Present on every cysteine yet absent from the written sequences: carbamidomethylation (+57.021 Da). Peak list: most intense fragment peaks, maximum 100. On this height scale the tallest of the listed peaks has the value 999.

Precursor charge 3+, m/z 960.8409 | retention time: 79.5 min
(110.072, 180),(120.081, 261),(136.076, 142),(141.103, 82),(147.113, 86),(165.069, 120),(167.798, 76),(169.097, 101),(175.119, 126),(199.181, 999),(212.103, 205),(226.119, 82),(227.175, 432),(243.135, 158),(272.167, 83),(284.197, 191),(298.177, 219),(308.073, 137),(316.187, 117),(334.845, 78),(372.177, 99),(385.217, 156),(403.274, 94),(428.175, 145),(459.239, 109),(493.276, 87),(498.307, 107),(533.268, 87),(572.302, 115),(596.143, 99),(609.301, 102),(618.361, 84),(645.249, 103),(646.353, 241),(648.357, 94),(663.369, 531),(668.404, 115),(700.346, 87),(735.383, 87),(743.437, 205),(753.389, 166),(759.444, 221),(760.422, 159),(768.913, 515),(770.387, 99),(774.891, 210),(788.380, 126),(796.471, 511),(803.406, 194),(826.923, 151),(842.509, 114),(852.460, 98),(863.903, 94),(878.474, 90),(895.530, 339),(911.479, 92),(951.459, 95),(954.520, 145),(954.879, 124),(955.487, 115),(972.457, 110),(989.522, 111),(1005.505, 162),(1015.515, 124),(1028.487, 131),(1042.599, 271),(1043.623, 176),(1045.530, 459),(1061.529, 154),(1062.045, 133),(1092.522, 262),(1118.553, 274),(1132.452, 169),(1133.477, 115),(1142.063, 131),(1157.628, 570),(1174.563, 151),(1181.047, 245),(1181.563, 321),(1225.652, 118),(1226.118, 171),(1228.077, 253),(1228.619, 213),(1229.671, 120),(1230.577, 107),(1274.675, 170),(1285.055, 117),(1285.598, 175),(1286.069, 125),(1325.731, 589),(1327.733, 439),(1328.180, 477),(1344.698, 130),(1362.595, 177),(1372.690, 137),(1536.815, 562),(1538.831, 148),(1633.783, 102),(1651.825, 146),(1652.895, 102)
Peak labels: {"y1 +K": 147.113, "y3 +HT": 385.217, "y4 +I": 498.307, "y6 +GI": 668.404, "y8 +GA": 796.471, "y9 +V": 895.530, "y10 +F": 1042.599, "y11 +N[+0.9840]": 1157.628, "y13 +PA": 1325.731, "y13^2": 663.369, "y15 +PN": 1536.815, "y15^2": 768.913, "y16 +D": 1651.825, "y20^2": 1061.529, "y24^2": 1225.652, "b2 +II": 227.175, "b3 +G": 284.197, "b7": 646.353, "b8 +L": 759.444, "b12": 1229.671, "b13 +D": 1344.698, "a2": 199.181, "a7": 618.361, "internal-LEE": 372.177, "imm H": 110.072, "imm F": 120.081}
Top hit: IIGFGSALLEEVDPNPAN[+0.9840]FVGAGIIHTK [99%]
Modified residues: deamidation on N18; Elemental formula: C132H206N32O40; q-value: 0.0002; Protein: AP-2 complex subunit alpha-2 (AP2A2, O94973); Protein positions: 870-897; Taxon: Homo sapiens

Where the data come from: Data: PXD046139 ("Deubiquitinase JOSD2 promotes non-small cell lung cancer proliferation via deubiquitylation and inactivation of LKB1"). The sample material stems from Homo sapiens. Conditions of this sample: material: cell lysate affinity pull-down. The protease here was trypsin. Data were collected with HCD fragmentation on Q Exactive Plus.